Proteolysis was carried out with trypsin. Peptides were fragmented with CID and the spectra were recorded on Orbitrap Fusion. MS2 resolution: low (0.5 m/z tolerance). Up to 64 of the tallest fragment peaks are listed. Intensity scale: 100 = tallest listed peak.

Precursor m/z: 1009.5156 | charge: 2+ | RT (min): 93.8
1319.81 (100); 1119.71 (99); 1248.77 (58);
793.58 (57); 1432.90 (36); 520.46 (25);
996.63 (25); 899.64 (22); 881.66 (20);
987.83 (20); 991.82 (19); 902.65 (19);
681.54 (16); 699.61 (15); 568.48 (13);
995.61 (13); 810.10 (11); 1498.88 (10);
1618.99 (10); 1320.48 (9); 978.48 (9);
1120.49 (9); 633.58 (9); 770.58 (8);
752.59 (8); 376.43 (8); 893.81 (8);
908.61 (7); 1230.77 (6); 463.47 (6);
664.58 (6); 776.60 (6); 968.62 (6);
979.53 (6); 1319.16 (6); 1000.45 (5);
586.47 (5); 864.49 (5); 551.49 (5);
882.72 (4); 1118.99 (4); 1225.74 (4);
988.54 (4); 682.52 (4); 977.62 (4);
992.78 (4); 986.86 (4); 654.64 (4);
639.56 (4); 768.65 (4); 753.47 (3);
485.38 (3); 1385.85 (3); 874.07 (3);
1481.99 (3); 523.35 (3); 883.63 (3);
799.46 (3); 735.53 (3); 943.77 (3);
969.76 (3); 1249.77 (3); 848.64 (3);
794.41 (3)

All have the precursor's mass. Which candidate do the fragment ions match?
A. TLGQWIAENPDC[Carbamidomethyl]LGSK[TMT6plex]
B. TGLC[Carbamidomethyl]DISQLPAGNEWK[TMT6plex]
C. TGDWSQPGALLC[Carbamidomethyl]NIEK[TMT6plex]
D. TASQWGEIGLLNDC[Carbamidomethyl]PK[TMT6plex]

TLGQWIAENPDC[Carbamidomethyl]LGSK[TMT6plex], candidate A. Ion types: b and y; matched: 21 for A, 4 for B, 2 for C and 3 for D.

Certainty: very strong
Identified fragments:
376.43,y1
463.47,y2
520.46,y3
568.48,b5-18
586.47,b5
633.58,y4
681.54,b6-18
699.61,b6
752.59,b7-18
770.58,b7
776.60,y5-17
793.58,y5
794.41,y5 isotope
810.10,y12^2
874.07,y13^2
881.66,b8-18
899.64,b8
902.65,y14^2
908.61,y6
995.61,b9-18
996.63,b9-17
1119.71,y8
1225.74,b11
1230.77,y9-18
1248.77,y9
1249.77,y9 isotope
1319.81,y10
1385.85,b12
1432.90,y11
1498.88,b13
1618.99,y12